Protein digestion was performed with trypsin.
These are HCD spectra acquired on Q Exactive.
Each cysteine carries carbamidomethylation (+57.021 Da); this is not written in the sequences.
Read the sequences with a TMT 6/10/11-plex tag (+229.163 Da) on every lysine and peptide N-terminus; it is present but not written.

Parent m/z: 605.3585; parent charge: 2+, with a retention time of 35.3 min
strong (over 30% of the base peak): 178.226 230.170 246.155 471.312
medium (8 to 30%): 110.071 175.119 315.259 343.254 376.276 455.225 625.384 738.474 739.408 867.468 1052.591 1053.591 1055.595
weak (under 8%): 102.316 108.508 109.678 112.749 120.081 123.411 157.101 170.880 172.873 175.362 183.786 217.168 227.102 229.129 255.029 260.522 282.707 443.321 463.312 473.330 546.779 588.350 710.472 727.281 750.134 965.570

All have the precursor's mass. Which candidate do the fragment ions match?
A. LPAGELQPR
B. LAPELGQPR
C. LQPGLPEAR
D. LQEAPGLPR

The answer is C, LQPGLPEAR. b and y ions with a match: 3 for A, 4 for B, 8 for C and 5 for D.

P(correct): 0.98
Peak identities: {"175.119": "y1", "229.129": "y2-NH3", "230.170": "whole tag", "246.155": "y2", "315.259": "a1", "343.254": "b1", "443.321": "a2", "455.225": "y4-NH3", "471.312": "b2", "625.384": "b4", "710.472": "a5", "738.474": "b5", "739.408": "y7", "867.468": "y8"}